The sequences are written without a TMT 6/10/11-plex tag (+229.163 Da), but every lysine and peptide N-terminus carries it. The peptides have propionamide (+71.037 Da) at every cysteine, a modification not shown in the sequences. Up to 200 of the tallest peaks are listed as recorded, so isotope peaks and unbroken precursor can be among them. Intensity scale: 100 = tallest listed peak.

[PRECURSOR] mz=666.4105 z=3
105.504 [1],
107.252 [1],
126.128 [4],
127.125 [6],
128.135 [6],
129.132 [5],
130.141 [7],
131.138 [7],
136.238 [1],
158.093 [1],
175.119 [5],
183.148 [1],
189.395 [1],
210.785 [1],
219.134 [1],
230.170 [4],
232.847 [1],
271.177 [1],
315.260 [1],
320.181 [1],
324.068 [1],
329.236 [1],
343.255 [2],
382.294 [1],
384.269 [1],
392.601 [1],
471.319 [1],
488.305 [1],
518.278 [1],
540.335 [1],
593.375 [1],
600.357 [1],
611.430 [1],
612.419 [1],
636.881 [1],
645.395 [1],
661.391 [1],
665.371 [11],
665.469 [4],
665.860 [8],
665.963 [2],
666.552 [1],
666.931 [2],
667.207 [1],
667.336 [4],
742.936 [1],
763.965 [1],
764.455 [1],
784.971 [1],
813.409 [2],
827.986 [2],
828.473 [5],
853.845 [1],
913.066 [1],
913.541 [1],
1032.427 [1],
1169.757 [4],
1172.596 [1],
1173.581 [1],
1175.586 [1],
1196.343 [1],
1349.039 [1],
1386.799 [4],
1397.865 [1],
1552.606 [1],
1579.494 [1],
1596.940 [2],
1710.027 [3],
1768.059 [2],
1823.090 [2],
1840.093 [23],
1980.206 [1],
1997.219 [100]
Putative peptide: LQELDKSNPILLR
Match confidence: high
Close rivals: none close
Chemical formula: C84[13C]8H159N21[15N]2O25; Monoisotopic mass: 1996.2087 Da; Precursor error: +0.5 ppm; Backbone bonds with an ion: 10 of 12; Protein's organism: Mus musculus; Residues whose order the peaks leave open: L4-D5, P9-I10
Assigned peaks:
m/z 175.12: y1
m/z 611.43: y5
m/z 1169.76: y8
m/z 1397.87: y10
m/z 763.97: y11²⁺
m/z 827.99: y12²⁺
m/z 343.26: b1
m/z 471.32: b2
m/z 600.36: b3
m/z 828.47: b5
m/z 593.38: b6²⁺
m/z 636.88: b7²⁺
m/z 1386.80: b8
m/z 1596.94: b10
m/z 1710.03: b11
m/z 1823.09: b12
m/z 158.09: y1-NH3
m/z 271.18: y2-NH3
m/z 315.26: a1
m/z 1997.22: precursor
m/z 230.17: intact tag
m/z 126.13: reporter ion
m/z 127.13: reporter ion
m/z 128.14: reporter ion
m/z 129.13: reporter ion
m/z 130.14: reporter ion
m/z 131.14: reporter ion

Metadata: The sample comes from Mus musculus. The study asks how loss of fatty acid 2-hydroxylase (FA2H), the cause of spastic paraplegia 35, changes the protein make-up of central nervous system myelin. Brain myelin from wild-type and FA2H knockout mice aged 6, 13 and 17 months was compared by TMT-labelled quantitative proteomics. Experimental condition: material: brain myelin; mixed conditions: wild type and FA2H knockout at 6, 13 and 17 months. Digestion was done with trypsin. Recorded on LTQ Orbitrap Velos. Fragments with a clear isotope pattern were recalculated as singly charged ions.